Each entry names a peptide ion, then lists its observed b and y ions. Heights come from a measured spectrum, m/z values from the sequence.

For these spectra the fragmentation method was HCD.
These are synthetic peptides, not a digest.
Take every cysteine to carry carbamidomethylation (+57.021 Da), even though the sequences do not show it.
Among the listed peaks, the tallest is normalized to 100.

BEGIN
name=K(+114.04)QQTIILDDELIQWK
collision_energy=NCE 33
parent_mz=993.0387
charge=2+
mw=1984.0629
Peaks
147.113:15 = y(1)
333.192:62 = y(2)
371.204:58 = b(2)
461.251:69 = y(3)
499.262:46 = b(3)
574.335:52 = y(4)
600.310:21 = b(4)
649.833:8 = b(10)^2
687.419:31 = y(5)
713.394:48 = b(5)
816.461:23 = y(6)
826.478:29 = b(6)
931.488:39 = y(7)
939.562:15 = b(7)
1046.515:55 = y(8)
1054.589:8 = b(8)
1159.599:72 = y(9)
1169.616:7 = b(9)
1272.683:100 = y(10)
1298.659:14 = b(10)
1385.767:38 = y(11)
1411.743:14 = b(11)
1486.815:39 = y(12)
1524.827:12 = b(12)
1614.874:34 = y(13)
END

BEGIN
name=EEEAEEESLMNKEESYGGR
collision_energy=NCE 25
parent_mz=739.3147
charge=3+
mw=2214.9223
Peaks
175.119:3 = y(1)
232.140:1 = y(2)
259.092:22 = b(2)
289.162:6 = y(3)
388.135:8 = b(3)
452.225:6 = y(4)
459.172:5 = b(4)
463.222:6 = y(8)^2
520.244:12 = y(9)^2
539.257:17 = y(5)
585.764:26 = y(10)^2
588.215:3 = b(5)
642.306:15 = y(11)^2
668.300:16 = y(6)
685.822:43 = y(12)^2
750.343:52 = y(13)^2
797.342:16 = y(7)
814.865:100 = y(14)^2
879.386:91 = y(15)^2
914.905:73 = y(16)^2
925.437:5 = y(8)
979.426:62 = y(17)^2
1039.480:8 = y(9)
1043.947:5 = y(18)^2
1170.521:8 = y(10)
1283.605:2 = y(11)
1370.637:1 = y(12)
END

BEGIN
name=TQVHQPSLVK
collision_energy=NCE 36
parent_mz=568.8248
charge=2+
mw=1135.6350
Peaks
147.113:54 = y(1)
230.114:100 = b(2)
246.181:27 = y(2)
329.182:10 = b(3)
359.265:7 = y(3)
389.696:10 = b(7)^2
404.737:22 = y(7)^2
446.297:4 = y(4)
454.272:7 = y(8)^2
466.241:25 = b(4)
543.350:87 = y(5)
594.299:55 = b(5)
671.409:11 = y(6)
778.384:14 = b(7)
808.468:29 = y(7)
891.468:21 = b(8)
907.536:19 = y(8)
990.537:5 = b(9)
END

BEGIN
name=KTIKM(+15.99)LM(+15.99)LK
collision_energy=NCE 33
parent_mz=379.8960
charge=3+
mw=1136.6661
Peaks
147.113:68 = y(1)
230.150:6 = b(2)
260.197:39 = y(2)
260.662:3 = y(4)^2
343.234:42 = b(3)
366.228:45 = b(6)^2
398.227:32 = y(6)^2
407.232:32 = y(3)
454.769:6 = y(7)^2
471.329:10 = b(4)
505.293:10 = y(8)^2
520.316:42 = y(4)
667.352:23 = y(5)
731.448:100 = b(6)
795.447:32 = y(6)
END

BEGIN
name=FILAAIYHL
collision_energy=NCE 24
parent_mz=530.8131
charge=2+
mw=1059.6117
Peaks
261.160:52 = b(2)
269.161:7 = y(2)
374.244:13 = b(3)
400.737:8 = y(7)^2
432.224:7 = y(3)
445.281:5 = b(4)
457.279:1 = y(8)^2
465.266:1 = b(8)^2
516.318:3 = b(5)
545.308:7 = y(4)
616.345:24 = y(5)
687.382:37 = y(6)
800.466:100 = y(7)
913.551:3 = y(8)
END

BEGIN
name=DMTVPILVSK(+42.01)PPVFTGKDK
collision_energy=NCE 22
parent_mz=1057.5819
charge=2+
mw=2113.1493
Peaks
348.122:8 = b(3)
447.191:4 = b(4)
770.412:4 = b(7)
834.490:100 = y(15)^2
869.480:8 = b(8)
884.024:3 = y(16)^2
934.548:7 = y(17)^2
956.512:2 = b(9)
988.546:46 = y(9)
1000.068:8 = y(18)^2
1126.618:7 = b(10)
1158.652:8 = y(10)
1245.684:19 = y(11)
1344.752:14 = y(12)
1667.973:28 = y(15)
END

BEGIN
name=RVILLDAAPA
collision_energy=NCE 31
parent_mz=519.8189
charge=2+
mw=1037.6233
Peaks
187.108:100 = y(2)
258.145:3 = y(3)
355.732:1 = b(6)^2
391.250:1 = b(7)^2
482.345:2 = b(4)
595.429:2 = b(5)
710.456:17 = b(6)
781.493:19 = b(7)
852.530:62 = b(8)
END

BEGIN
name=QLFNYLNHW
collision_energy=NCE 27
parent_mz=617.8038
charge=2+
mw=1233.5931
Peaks
205.097:12 = y(1)
242.150:30 = b(2)
342.156:34 = y(2)
389.218:10 = b(3)
423.698:2 = y(6)^2
456.199:43 = y(3)
497.233:7 = y(7)^2
503.261:3 = b(4)
515.759:14 = b(8)^2
569.283:48 = y(4)
732.346:47 = y(5)
846.389:59 = y(6)
893.452:2 = b(7)
993.458:100 = y(7)
1030.510:4 = b(8)
1106.542:9 = y(8)
END

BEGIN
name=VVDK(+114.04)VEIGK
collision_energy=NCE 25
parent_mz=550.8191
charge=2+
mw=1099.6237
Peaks
147.113:4 = y(1)
199.144:33 = b(2)
204.134:22 = y(2)
314.171:6 = b(3)
317.218:13 = y(3)
394.237:2 = y(6)^2
446.261:13 = y(4)
451.751:22 = y(7)^2
501.285:23 = y(8)^2
545.329:15 = y(5)
556.309:6 = b(4)
655.377:8 = b(5)
784.420:8 = b(6)
787.467:12 = y(6)
897.504:13 = b(7)
902.494:100 = y(7)
954.525:2 = b(8)
1001.563:12 = y(8)
END

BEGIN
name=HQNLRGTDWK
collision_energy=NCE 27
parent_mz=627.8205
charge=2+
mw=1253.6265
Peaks
147.113:11 = y(1)
266.125:17 = b(2)
333.192:82 = y(2)
380.168:2 = b(3)
448.219:1 = y(3)
461.728:22 = b(8)^2
493.252:2 = b(4)
554.768:26 = b(9)^2
559.291:21 = y(9)^2
606.288:10 = y(5)
649.353:3 = b(5)
875.473:3 = y(7)
922.449:100 = b(8)
989.516:25 = y(8)
1108.528:9 = b(9)
1117.575:20 = y(9)
END

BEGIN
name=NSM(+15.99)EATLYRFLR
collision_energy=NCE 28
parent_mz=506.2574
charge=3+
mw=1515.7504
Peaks
175.119:10 = y(1)
202.082:10 = b(2)
349.118:3 = b(3)
434.264:7 = y(6)^2
484.787:21 = y(7)^2
520.306:45 = y(8)^2
584.827:100 = y(9)^2
658.345:69 = y(10)^2
701.861:24 = y(11)^2
END

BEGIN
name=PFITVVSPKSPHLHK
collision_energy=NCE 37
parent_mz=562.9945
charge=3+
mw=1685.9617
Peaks
147.113:28 = y(1)
245.128:100 = b(2)
284.172:43 = y(2)
358.213:25 = b(3)
397.256:14 = y(3)
423.751:5 = y(7)^2
459.260:8 = b(4)
472.277:14 = y(8)^2
515.793:23 = y(9)^2
534.315:8 = y(4)
558.329:6 = b(5)
565.327:7 = y(10)^2
614.862:6 = y(11)^2
631.367:40 = y(5)
665.385:21 = y(12)^2
718.399:33 = y(6)
721.928:20 = y(13)^2
846.494:22 = y(7)
943.547:47 = y(8)
1030.579:45 = y(9)
1129.648:21 = y(10)
END

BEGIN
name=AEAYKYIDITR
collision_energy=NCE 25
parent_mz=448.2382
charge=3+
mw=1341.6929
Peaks
175.119:2 = y(1)
201.087:36 = b(2)
272.124:3 = b(3)
276.167:7 = y(2)
389.251:13 = y(3)
454.764:28 = y(7)^2
504.278:31 = y(4)
536.295:16 = y(8)^2
563.282:2 = b(5)
571.814:100 = y(9)^2
617.362:18 = y(5)
636.335:23 = y(10)^2
726.346:7 = b(6)
780.425:41 = y(6)
908.520:10 = y(7)
954.457:2 = b(8)
END